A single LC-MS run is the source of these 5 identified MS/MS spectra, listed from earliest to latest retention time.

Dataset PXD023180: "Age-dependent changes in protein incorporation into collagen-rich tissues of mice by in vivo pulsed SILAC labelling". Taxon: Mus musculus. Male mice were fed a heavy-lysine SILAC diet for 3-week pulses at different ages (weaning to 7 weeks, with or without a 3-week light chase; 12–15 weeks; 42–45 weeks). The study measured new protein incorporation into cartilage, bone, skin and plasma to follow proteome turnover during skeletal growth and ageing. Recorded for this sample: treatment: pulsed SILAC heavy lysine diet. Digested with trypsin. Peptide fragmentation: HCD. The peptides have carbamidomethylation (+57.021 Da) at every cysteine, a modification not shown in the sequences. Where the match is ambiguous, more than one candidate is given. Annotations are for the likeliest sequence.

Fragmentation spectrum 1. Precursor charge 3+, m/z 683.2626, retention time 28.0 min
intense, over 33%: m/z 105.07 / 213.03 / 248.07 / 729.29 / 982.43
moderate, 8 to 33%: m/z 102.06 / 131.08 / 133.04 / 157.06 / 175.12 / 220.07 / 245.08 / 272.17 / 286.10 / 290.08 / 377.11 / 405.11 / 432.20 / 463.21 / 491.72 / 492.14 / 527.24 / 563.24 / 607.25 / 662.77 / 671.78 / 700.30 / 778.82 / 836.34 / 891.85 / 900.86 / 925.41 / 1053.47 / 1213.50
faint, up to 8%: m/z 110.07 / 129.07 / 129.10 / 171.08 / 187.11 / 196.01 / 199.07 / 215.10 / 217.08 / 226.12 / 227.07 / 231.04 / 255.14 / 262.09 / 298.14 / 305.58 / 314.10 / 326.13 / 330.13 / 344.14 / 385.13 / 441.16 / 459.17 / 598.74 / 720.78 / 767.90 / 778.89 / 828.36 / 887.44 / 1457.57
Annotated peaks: 175.12 y1 +R; 272.17 y2 +P; 432.20 y3 +C; 563.24 y4 +M; 700.30 y5 +H; 828.36 y6 +Q; 925.41 y7 +P; 463.21 y7 2+; 982.43 y8 +G; 491.72 y8 2+; 1053.47 y9 +A; 527.24 y9 2+; 1213.50 y10 +C; 607.25 y10 2+; 671.78 y11 2+ +E; 1457.57 y12 +D; 729.29 y12 2+; 778.82 y13 2+ +V; 836.34 y14 2+ +D; 900.86 y15 2+ +E; 248.07 b2 +SC; 377.11 b3 +E; 492.14 b4 +D; 255.14 y2-NH3; 598.74 y10-NH3 2+; 662.77 y11-H2O 2+; 720.78 y12-NH3 2+; 891.85 y15-H2O 2+; 220.07 a2; 129.07 internal AG; 187.11 internal DV-CO; 215.10 internal DV; 217.08 internal ED-CO; 226.12 internal PQ; 227.07 internal ED-H2O; 245.08 internal ED; 262.09 internal CE-CO; 290.08 internal CE; 326.13 internal EDV-H2O; 330.13 internal DVD; 344.14 internal EDV; 405.11 internal CED; 459.17 internal EDVD; 102.06 immonium E; 110.07 immonium H; 133.04 immonium C(cam)
Ranked matches: {"SCEDVDECAGPQHMCPR": "99%"}
Mass error: +0.4 ppm | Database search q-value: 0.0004 | Protein: Fibulin-7 (Fbln7, Q501P1) | Order not shown by the fragments: S1-C2

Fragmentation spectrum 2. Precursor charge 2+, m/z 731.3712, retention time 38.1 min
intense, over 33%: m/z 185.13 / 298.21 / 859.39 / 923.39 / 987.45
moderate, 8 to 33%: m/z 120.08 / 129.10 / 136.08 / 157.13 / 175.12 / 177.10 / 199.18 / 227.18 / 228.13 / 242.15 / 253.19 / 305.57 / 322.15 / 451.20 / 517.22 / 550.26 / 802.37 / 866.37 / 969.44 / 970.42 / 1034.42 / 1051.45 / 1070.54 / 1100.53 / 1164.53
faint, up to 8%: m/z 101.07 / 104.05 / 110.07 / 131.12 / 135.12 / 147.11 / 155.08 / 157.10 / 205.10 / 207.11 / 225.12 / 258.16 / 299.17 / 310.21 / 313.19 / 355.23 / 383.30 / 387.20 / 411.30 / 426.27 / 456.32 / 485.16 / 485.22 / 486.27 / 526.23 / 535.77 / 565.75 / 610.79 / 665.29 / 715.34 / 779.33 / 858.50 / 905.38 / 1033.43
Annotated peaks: 175.12 y1 +R; 322.15 y2 +M(+15.99); 451.20 y3 +E; 550.26 y4 +V; 665.29 y5 +D; 779.33 y6 +N; 866.37 y7 +S; 923.39 y8 +G; 1051.45 y9 +Q; 526.23 y9 2+; 1164.53 y10 +I; 185.13 b2 +AL; 298.21 b3 +L; 411.30 b4 +I; 258.16 y2-CH4SO; 387.20 y3-CH4SO; 486.27 y4-CH4SO; 715.34 y6-CH4SO; 802.37 y7-CH4SO; 859.39 y8-CH4SO; 905.38 y8-H2O; 987.45 y9-CH4SO; 1033.43 y9-H2O; 1034.42 y9-NH3; 517.22 y9-H2O 2+; 1100.53 y10-CH4SO; 157.13 a2; 383.30 a4; 199.18 internal LL-CO; 227.18 internal LL; 242.15 internal IQ; 299.17 internal IQG; 355.23 internal LIQ; 101.07 immonium Q; 104.05 immonium M
Ranked matches: {"ALLIQGSNDVEM(+15.99)R": "99%"}
Mass error: -1.0 ppm | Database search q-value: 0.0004 | Protein: Collagen alpha-1(II) chain (Col2a1, P28481) | Order not shown by the fragments: A1-L2

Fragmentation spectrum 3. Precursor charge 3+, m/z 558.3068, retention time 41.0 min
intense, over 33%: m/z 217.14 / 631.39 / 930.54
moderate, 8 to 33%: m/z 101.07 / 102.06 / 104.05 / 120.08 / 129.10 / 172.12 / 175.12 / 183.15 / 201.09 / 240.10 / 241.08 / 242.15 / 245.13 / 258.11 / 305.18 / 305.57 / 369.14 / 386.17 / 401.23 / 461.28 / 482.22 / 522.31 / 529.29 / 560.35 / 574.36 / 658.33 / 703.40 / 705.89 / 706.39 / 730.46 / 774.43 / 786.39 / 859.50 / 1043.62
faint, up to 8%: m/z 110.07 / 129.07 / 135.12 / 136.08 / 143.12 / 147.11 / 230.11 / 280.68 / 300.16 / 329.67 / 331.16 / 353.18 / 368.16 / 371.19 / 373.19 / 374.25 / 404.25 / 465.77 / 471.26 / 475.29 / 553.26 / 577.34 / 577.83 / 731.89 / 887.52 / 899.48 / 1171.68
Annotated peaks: 175.12 y1 +R; 374.25 y3 +AK; 461.28 y4 +S; 560.35 y5 +V; 280.68 y5 2+; 631.39 y6 +A; 730.46 y7 +V; 859.50 y8 +E; 930.54 y9 +A; 465.77 y9 2+; 1043.62 y10 +L; 522.31 y10 2+; 1171.68 y11 +Q; 245.13 b2 +MI; 373.19 b3 +Q; 577.34 y11-H2O 2+; 577.83 y11-NH3 2+; 705.89 y13-H2O 2+; 706.39 y13-NH3 2+; 217.14 a2; 201.09 internal AE; 230.11 internal QE-CO; 240.10 internal QE-H2O; 242.15 internal IQ; 258.11 internal QE; 300.16 internal AEV; 353.18 internal IQE-H2O; 368.16 internal QEQ-H2O; 371.19 internal IQE; 386.17 internal QEQ; 101.07 immonium Q; 102.06 immonium E; 104.05 immonium M
Ranked matches: {"MIQEQLAEVAVSAKR": "99%"}
Mass error: +0.5 ppm | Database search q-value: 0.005 | Protein: Collagen alpha-2(IX) chain (Col9a2, Q07643) | Order not shown by the fragments: M1-I2, A13-K14

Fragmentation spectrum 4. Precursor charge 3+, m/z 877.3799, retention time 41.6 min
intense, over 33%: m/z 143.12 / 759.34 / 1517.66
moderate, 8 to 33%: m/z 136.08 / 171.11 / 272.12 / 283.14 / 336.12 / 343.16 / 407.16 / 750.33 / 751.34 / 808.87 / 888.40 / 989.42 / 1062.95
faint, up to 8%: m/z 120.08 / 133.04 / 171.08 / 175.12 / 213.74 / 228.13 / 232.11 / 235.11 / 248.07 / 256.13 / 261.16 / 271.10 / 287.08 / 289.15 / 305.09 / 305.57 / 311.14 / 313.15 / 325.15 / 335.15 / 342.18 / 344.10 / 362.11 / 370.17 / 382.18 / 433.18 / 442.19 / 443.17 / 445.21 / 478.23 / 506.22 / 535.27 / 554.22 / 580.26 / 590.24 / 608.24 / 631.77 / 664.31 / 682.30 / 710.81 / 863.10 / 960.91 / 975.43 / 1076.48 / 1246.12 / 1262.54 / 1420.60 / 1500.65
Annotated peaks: 175.12 y1 +R; 335.15 y2 +C; 535.27 y4 +SL; 664.31 y5 +E; 751.34 y6 +S; 888.40 y7 +H; 975.43 y8 +S; 1076.48 y9 +T; 1262.54 y11 +GE; 631.77 y11 2+; 682.30 y12 2+ +T; 1420.60 y13 +G; 710.81 y13 2+; 1517.66 y14 +P; 759.34 y14 2+; 808.87 y15 2+ +V; 960.91 y18 2+ +GSC; 989.42 y19 2+ +G; 1062.95 y20 2+ +F; 171.11 b2 +AV; 228.13 b3 +G; 343.16 b4 +D; 506.22 b5 +Y; 1500.65 y14-NH3; 750.33 y14-H2O 2+; 325.15 b4-H2O; 143.12 a2; 478.23 a5; 248.07 internal SC; 256.13 internal PGT; 272.12 internal VGD; 283.14 internal YF-CO; 287.08 internal GSC-H2O; 305.09 internal GSC; 311.14 internal YF; 313.15 internal PGTG; 336.12 internal GDY; 362.11 internal GGSC; 442.19 internal PGTGE; 120.08 immonium F; 133.04 immonium C(cam); 136.08 immonium Y
Ranked matches: {"AVGDYFGGSCVPGTGETSHSESLCR": "99%"}
Mass error: +0.2 ppm | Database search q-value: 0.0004 | Protein: Melanotransferrin (Meltf, Q9R0R1) | Order not shown by the fragments: A1-V2, G8-C10, G15-E16, S22-L23

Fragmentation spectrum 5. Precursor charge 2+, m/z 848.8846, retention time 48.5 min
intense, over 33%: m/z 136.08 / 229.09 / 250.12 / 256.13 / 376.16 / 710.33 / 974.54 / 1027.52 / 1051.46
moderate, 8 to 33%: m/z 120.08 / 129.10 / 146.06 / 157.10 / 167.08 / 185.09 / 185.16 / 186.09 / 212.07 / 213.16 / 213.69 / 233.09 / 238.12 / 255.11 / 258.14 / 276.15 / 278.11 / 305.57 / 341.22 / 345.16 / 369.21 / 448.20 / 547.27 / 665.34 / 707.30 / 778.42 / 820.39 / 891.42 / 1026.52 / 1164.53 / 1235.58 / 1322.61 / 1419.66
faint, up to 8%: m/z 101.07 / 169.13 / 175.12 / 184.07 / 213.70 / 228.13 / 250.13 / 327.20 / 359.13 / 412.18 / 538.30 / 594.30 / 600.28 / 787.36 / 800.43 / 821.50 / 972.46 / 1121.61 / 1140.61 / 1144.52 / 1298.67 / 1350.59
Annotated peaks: 276.15 y2 +EK; 448.20 y4 +GD; 547.27 y5 +V; 707.30 y6 +C; 820.39 y7 +L; 891.42 y8 +A; 1051.46 y9 +C; 1164.53 y10 +L; 1235.58 y11 +A; 1322.61 y12 +S; 1419.66 y13 +P; 710.33 y13 2+; 278.11 b2 +NY; 129.10 y1-H2O; 258.14 y2-H2O; 972.46 b9-H2O; 250.12 a2; 238.12 internal PSA-H2O; 256.13 internal PSA; 345.16 internal ALC; 369.21 internal PSAL; 600.28 internal PSALCA; 136.08 immonium Y
Ranked matches: {"NYPSALCALCVGDEK": "99%"}
Mass error: -2.9 ppm | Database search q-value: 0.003 | Protein: Melanotransferrin (Meltf, Q9R0R1) | Order not shown by the fragments: N1-Y2, G12-D13, E14-K15